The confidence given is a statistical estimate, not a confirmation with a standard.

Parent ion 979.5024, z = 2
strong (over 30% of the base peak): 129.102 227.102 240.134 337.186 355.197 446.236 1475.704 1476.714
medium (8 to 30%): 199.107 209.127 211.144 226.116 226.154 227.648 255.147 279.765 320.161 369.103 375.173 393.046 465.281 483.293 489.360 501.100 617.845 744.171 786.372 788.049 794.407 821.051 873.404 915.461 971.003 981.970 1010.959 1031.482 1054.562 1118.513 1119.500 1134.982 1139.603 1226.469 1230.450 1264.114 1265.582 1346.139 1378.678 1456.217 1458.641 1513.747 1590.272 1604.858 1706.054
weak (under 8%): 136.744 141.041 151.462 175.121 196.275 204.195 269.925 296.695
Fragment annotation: 175.121 y1+, 446.236 y4+, 786.372 y7+, 873.404 y8+, 1031.482 y10+, 1118.513 y11+, 1265.582 y12+, 1378.678 y13+, 1475.704 y14+, 915.461 y17++, 226.154 b2+, 355.197 b3+, 483.293 b4+, 255.147 y2-NH3+, 209.127 b2-NH3+, 337.186 b3-H2O+, 465.281 b4-H2O+, 971.003 prec-NH3++, 199.107 PE-CO internal, 211.144 PL internal, 227.102 PE internal, 1476.714 y14+ 13C
Possible peptides:
1. KPEKPLFSSASPQDSSPR [99%]
Modified residues: none; Mass error: -0.1 ppm; Matched intensity: 60%; Cleavages seen: 12 of 17; Neutral mass: 1956.990 Da; Order not shown by the fragments: S9-A10, P12-D14, S15-P17

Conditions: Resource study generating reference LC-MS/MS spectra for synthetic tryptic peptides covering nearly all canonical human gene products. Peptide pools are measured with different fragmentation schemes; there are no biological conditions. The sample: run type: standard. Ion dissociation was performed by HCD. No biological sample was used; the peptides were synthesised.